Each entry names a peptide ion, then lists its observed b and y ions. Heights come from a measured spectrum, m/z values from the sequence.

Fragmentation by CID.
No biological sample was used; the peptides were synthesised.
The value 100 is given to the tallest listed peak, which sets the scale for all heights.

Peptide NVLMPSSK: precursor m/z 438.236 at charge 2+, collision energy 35
147.11 = 1 [y(1)]
214.12 = 30 [b(2)]
234.14 = 1 [y(2)]
275.14 = 1 [y(5) 2+]
321.18 = 1 [y(3)]
327.20 = 10 [b(3)]
331.68 = 1 [y(6) 2+]
381.21 = 2 [y(7) 2+]
418.23 = 8 [y(4)]
458.24 = 4 [b(4)]
549.27 = 17 [y(5)]
555.30 = 1 [b(5)]
642.33 = 1 [b(6)]
662.35 = 100 [y(6)]
729.36 = 1 [b(7)]
761.42 = 1 [y(7)]

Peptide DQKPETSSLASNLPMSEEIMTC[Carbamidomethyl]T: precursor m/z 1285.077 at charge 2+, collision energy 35
372.19 = 1 [b(3)]
381.14 = 3 [y(3)]
469.24 = 1 [b(4)]
512.18 = 7 [y(4)]
598.28 = 2 [b(5)]
625.27 = 2 [y(5)]
686.34 = 2 [b(13) 2+]
699.33 = 2 [b(6)]
734.87 = 1 [b(14) 2+]
754.31 = 3 [y(6)]
786.36 = 3 [b(7)]
800.39 = 2 [b(15) 2+]
873.39 = 3 [b(8)]
883.35 = 2 [y(7)]
908.43 = 5 [b(17) 2+]
970.39 = 4 [y(8)]
986.48 = 15 [b(9)]
1029.49 = 7 [b(19) 2+]
1057.52 = 25 [b(10)]
1095.01 = 8 [b(20) 2+]
1101.43 = 1 [y(9)]
1144.55 = 12 [b(11)]
1145.53 = 21 [b(21) 2+]
1163.53 = 15 [y(21) 2+]
1198.48 = 100 [y(10)]
1225.55 = 17 [b(22) 2+]
1227.56 = 18 [y(22) 2+]
1258.59 = 19 [b(12)]
1311.56 = 14 [y(11)]
1371.68 = 81 [b(13)]
1425.61 = 4 [y(12)]
1468.73 = 2 [b(14)]
1512.64 = 21 [y(13)]
1583.68 = 13 [y(14)]
1599.77 = 9 [b(15)]
1686.80 = 3 [b(16)]
1696.76 = 2 [y(15)]
1783.79 = 3 [y(16)]
1815.84 = 7 [b(17)]
1870.82 = 1 [y(17)]
1944.89 = 6 [b(18)]
1971.87 = 2 [y(18)]

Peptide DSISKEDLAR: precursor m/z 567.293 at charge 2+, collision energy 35
175.12 = 7 [y(1)]
203.07 = 4 [b(2)]
246.16 = 4 [y(2)]
266.14 = 1 [b(5) 2+]
302.16 = 1 [y(5) 2+]
316.15 = 4 [b(3)]
330.66 = 1 [b(6) 2+]
359.24 = 44 [y(3)]
366.21 = 8 [y(6) 2+]
388.18 = 1 [b(7) 2+]
403.18 = 9 [b(4)]
409.72 = 37 [y(7) 2+]
466.26 = 38 [y(8) 2+]
474.27 = 23 [y(4)]
480.24 = 1 [b(9) 2+]
509.78 = 100 [y(9) 2+]
531.28 = 2 [b(5)]
603.31 = 75 [y(5)]
660.32 = 9 [b(6)]
731.40 = 41 [y(6)]
775.35 = 30 [b(7)]
818.44 = 99 [y(7)]
888.43 = 2 [b(8)]
931.52 = 6 [y(8)]
959.47 = 5 [b(9)]
1018.55 = 1 [y(9)]

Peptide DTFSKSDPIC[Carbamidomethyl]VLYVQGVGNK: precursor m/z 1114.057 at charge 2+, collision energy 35
318.18 = 1 [y(3)]
364.15 = 1 [b(3)]
417.25 = 2 [y(4)]
451.18 = 7 [b(4)]
474.27 = 10 [y(5)]
576.26 = 1 [b(10) 2+]
579.28 = 4 [b(5)]
602.33 = 11 [y(6)]
666.31 = 15 [b(6)]
675.37 = 1 [y(12) 2+]
682.33 = 1 [b(12) 2+]
701.39 = 19 [y(7)]
723.89 = 1 [y(13) 2+]
781.34 = 62 [b(7)]
781.41 = 62 [y(14) 2+]
813.40 = 1 [b(14) 2+]
864.46 = 32 [y(8)]
877.43 = 1 [b(15) 2+]
878.39 = 2 [b(8)]
888.97 = 6 [y(16) 2+]
905.94 = 3 [b(16) 2+]
955.47 = 2 [b(17) 2+]
977.54 = 27 [y(9)]
983.98 = 2 [b(18) 2+]
991.47 = 14 [b(9)]
1041.00 = 3 [b(19) 2+]
1076.61 = 10 [y(10)]
1151.50 = 5 [b(10)]
1236.64 = 24 [y(11)]
1250.57 = 14 [b(11)]
1349.72 = 3 [y(12)]
1363.66 = 17 [b(12)]
1446.78 = 100 [y(13)]
1526.72 = 12 [b(13)]
1561.80 = 17 [y(14)]
1625.79 = 13 [b(14)]
1648.84 = 28 [y(15)]
1753.85 = 7 [b(15)]
1776.93 = 1 [y(16)]
1810.87 = 1 [b(16)]
1863.96 = 1 [y(17)]
1909.94 = 5 [b(17)]
1966.96 = 1 [b(18)]

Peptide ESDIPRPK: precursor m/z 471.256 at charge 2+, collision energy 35
147.11 = 1 [y(1)]
217.08 = 2 [b(2)]
244.17 = 5 [y(2)]
249.16 = 2 [y(4) 2+]
305.71 = 24 [y(5) 2+]
332.11 = 17 [b(3)]
349.68 = 1 [b(6) 2+]
363.22 = 5 [y(6) 2+]
400.27 = 12 [y(3)]
406.73 = 11 [y(7) 2+]
445.19 = 13 [b(4)]
497.32 = 100 [y(4)]
542.25 = 2 [b(5)]
610.40 = 21 [y(5)]
698.35 = 4 [b(6)]
725.43 = 9 [y(6)]
795.40 = 1 [b(7)]
812.46 = 1 [y(7)]

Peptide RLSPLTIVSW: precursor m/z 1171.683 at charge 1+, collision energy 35
357.22 = 7 [b(3)]
391.20 = 1 [y(3)]
454.28 = 3 [b(4)]
504.28 = 3 [y(4)]
567.36 = 10 [b(5)]
605.33 = 2 [y(5)]
668.41 = 14 [b(6)]
718.41 = 9 [y(6)]
781.49 = 23 [b(7)]
815.47 = 7 [y(7)]
880.56 = 32 [b(8)]
902.50 = 7 [y(8)]
967.59 = 100 [b(9)]
1015.58 = 2 [y(9)]

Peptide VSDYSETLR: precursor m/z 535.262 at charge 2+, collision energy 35
175.12 = 3 [y(1)]
187.11 = 16 [b(2)]
288.20 = 5 [y(2)]
302.13 = 15 [b(3)]
303.17 = 1 [y(5) 2+]
384.70 = 1 [y(6) 2+]
389.25 = 14 [y(3)]
442.21 = 6 [y(7) 2+]
465.20 = 16 [b(4)]
485.73 = 7 [y(8) 2+]
518.29 = 22 [y(4)]
552.23 = 4 [b(5)]
605.33 = 70 [y(5)]
681.27 = 4 [b(6)]
768.39 = 39 [y(6)]
782.32 = 2 [b(7)]
883.42 = 100 [y(7)]
895.40 = 3 [b(8)]
970.45 = 35 [y(8)]

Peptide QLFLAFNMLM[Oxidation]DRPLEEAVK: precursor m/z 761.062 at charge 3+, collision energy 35
242.15 = 2 [b(2)]
246.18 = 1 [y(2)]
288.16 = 1 [y(5) 2+]
317.22 = 2 [y(3)]
389.22 = 5 [b(3)]
393.22 = 1 [y(7) 2+]
446.26 = 3 [y(4)]
471.27 = 8 [y(8) 2+]
502.30 = 1 [b(4)]
528.79 = 4 [y(9) 2+]
573.34 = 2 [b(5)]
575.30 = 1 [y(5)]
602.31 = 8 [y(10) 2+]
658.85 = 5 [y(11) 2+]
688.39 = 1 [y(6)]
720.41 = 1 [b(6)]
724.37 = 9 [y(12) 2+]
781.39 = 37 [y(13) 2+]
785.44 = 4 [y(7)]
797.40 = 1 [b(13) 2+]
890.44 = 100 [y(15) 2+]
941.54 = 2 [y(8)]
965.49 = 1 [b(8)]
1018.50 = 1 [b(17) 2+]
1056.57 = 1 [y(9)]
1068.04 = 2 [b(18) 2+]
1077.06 = 2 [y(18) 2+]
1078.58 = 1 [b(9)]
1203.60 = 1 [y(10)]
1225.61 = 1 [b(10)]
1316.69 = 1 [y(11)]
1340.64 = 1 [b(11)]
1447.73 = 1 [y(12)]
1496.74 = 1 [b(12)]
1779.88 = 1 [y(15)]

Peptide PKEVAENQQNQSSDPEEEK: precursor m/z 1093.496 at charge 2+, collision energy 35
355.20 = 2 [b(3)]
405.20 = 4 [y(3)]
454.27 = 3 [b(4)]
525.30 = 2 [b(5)]
534.24 = 1 [y(4)]
581.75 = 1 [y(10) 2+]
631.29 = 90 [y(5)]
645.78 = 1 [y(11) 2+]
654.35 = 10 [b(6)]
720.84 = 1 [b(13) 2+]
746.32 = 7 [y(6)]
768.39 = 4 [b(7)]
778.35 = 1 [b(14) 2+]
826.88 = 1 [b(15) 2+]
831.35 = 1 [y(14) 2+]
833.35 = 5 [y(7)]
891.40 = 1 [b(16) 2+]
896.45 = 8 [b(8)]
916.40 = 1 [y(16) 2+]
920.38 = 16 [y(8)]
955.92 = 9 [b(17) 2+]
980.92 = 2 [y(17) 2+]
1020.44 = 8 [b(18) 2+]
1024.51 = 14 [b(9)]
1044.97 = 4 [y(18) 2+]
1048.44 = 4 [y(9)]
1138.55 = 7 [b(10)]
1162.49 = 12 [y(10)]
1266.61 = 13 [b(11)]
1290.54 = 5 [y(11)]
1353.64 = 7 [b(12)]
1418.60 = 5 [y(12)]
1440.67 = 8 [b(13)]
1532.65 = 14 [y(13)]
1555.70 = 100 [b(14)]
1652.75 = 1 [b(15)]
1661.69 = 5 [y(14)]
1732.73 = 9 [y(15)]
1781.79 = 4 [b(16)]
1831.79 = 3 [y(16)]
1910.84 = 1 [b(17)]
1960.84 = 2 [y(17)]

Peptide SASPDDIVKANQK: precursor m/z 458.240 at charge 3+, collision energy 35
147.11 = 1 [y(1)]
159.08 = 9 [b(2)]
246.11 = 4 [b(3)]
275.17 = 1 [y(2)]
294.68 = 1 [y(5) 2+]
343.16 = 1 [b(4)]
344.21 = 1 [y(6) 2+]
400.75 = 5 [y(7) 2+]
458.19 = 1 [b(5)]
458.27 = 1 [y(8) 2+]
460.25 = 1 [y(4)]
492.75 = 1 [b(10) 2+]
515.78 = 1 [y(9) 2+]
549.77 = 1 [b(11) 2+]
564.31 = 30 [y(10) 2+]
573.22 = 1 [b(6)]
588.35 = 1 [y(5)]
607.82 = 100 [y(11) 2+]
613.80 = 1 [b(12) 2+]
643.34 = 1 [y(12) 2+]
686.30 = 1 [b(7)]
687.41 = 1 [y(6)]
915.53 = 1 [y(8)]
1098.54 = 1 [b(11)]

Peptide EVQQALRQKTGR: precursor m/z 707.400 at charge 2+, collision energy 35
229.12 = 1 [b(2)]
232.14 = 4 [y(2)]
333.19 = 6 [y(3)]
357.18 = 3 [b(3)]
373.23 = 1 [y(6) 2+]
413.23 = 1 [b(7) 2+]
461.28 = 9 [y(4)]
465.29 = 4 [y(8) 2+]
477.26 = 1 [b(8) 2+]
485.24 = 2 [b(4)]
529.31 = 7 [y(9) 2+]
541.31 = 2 [b(9) 2+]
556.27 = 7 [b(5)]
589.34 = 23 [y(5)]
591.83 = 9 [b(10) 2+]
593.34 = 7 [y(10) 2+]
620.34 = 4 [b(11) 2+]
642.88 = 100 [y(11) 2+]
669.36 = 10 [b(6)]
745.44 = 2 [y(6)]
825.46 = 21 [b(7)]
858.53 = 3 [y(7)]
929.56 = 2 [y(8)]
953.52 = 10 [b(8)]
1057.62 = 1 [y(9)]
1081.61 = 13 [b(9)]
1182.66 = 3 [b(10)]
1185.68 = 1 [y(10)]
1239.68 = 17 [b(11)]
1284.75 = 1 [y(11)]

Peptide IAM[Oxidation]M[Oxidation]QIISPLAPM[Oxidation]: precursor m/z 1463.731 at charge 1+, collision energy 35
479.20 = 1 [b(4)]
544.28 = 3 [y(5)]
607.26 = 2 [b(5)]
631.31 = 6 [y(6)]
720.34 = 5 [b(6)]
744.40 = 1 [y(7)]
833.43 = 7 [b(7)]
857.48 = 1 [y(8)]
920.46 = 9 [b(8)]
985.54 = 1 [y(9)]
1017.51 = 3 [b(9)]
1130.59 = 14 [b(10)]
1132.57 = 1 [y(10)]
1201.63 = 100 [b(11)]
1279.61 = 1 [y(11)]
1298.68 = 1 [b(12)]